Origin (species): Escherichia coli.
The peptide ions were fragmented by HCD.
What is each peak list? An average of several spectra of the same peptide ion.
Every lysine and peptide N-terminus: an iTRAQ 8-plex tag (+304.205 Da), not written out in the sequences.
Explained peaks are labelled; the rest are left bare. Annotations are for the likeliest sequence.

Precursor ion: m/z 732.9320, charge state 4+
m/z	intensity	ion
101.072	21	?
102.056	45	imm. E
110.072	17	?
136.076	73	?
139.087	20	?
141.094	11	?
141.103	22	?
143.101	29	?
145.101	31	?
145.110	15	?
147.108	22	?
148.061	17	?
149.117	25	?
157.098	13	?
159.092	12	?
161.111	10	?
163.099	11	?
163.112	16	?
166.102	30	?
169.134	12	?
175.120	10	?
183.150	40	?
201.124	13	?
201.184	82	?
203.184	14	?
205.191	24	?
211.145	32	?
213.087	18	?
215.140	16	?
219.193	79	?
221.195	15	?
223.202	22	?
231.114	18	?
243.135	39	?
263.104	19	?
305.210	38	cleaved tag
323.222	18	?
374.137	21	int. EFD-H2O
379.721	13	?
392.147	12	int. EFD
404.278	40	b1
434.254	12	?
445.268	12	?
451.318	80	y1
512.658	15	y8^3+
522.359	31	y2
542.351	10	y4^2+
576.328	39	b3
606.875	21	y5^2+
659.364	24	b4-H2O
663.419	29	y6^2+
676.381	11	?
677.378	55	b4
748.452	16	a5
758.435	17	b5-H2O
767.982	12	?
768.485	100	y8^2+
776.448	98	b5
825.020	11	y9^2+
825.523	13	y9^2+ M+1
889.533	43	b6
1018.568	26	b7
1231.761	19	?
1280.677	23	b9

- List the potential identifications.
  VGDTVIEFDLPLLEEKAK (99%)

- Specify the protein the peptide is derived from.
  PTS system glucose-specific EIIA component (crr, P69783), residues 116 to 133.

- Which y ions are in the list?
  y1, y2, y4, y5, y6, y8 and y9.

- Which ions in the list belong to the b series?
  b1, b3, b4, b5, b6, b7 and b9.